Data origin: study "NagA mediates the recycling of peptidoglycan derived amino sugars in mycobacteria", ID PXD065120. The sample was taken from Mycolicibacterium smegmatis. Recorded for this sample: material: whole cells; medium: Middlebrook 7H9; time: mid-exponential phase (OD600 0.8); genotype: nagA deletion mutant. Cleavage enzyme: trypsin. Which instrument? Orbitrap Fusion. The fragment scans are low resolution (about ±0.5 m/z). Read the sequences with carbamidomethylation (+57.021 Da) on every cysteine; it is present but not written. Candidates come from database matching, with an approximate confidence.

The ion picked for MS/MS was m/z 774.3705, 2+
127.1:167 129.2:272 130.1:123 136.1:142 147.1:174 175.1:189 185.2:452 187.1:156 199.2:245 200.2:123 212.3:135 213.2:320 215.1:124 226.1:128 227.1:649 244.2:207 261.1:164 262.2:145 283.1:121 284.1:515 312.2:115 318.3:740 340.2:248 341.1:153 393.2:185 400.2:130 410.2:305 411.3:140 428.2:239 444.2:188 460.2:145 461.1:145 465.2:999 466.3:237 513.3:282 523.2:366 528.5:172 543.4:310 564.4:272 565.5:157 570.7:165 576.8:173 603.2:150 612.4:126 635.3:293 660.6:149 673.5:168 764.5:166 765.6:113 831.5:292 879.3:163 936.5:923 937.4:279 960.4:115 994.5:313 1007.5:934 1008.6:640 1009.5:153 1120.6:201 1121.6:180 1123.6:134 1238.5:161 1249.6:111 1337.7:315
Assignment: SGGPELAGDEAVFGGGK
Confidence in the match: 0.99
Monoisotopic mass: 1546.7264 Da | Precursor mass error: +0.1 ppm | Explained intensity: 53% | Bonds covered: 12 of 16 | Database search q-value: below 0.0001 | Protein match: Urease subunit alpha (ureC, A0QYE0) | Protein positions: 37-53 | Species: Mycolicibacterium smegmatis | Order taken from the database: S1-P4
Interpreted peaks: 127.1 (b2-H2O); 129.2 (y1-H2O); 147.1 (y1); 187.1 (y2-NH3); 244.2 (y3-NH3); 261.1 (y3); 318.3 (y4); 400.2 (a5); 410.2 (b5-H2O); 428.2 (b5); 465.2 (y5); 466.3 (y5 isotope); 513.3 (a6); 523.2 (b6-H2O); 564.4 (y6); 612.4 (b7); 635.3 (y7); 764.5 (y8); 879.3 (y9); 936.5 (y10); 937.4 (y10 isotope); 1007.5 (y11); 1008.6 (y11 isotope); 1120.6 (y12); 1121.6 (y12 isotope); 1249.6 (y13)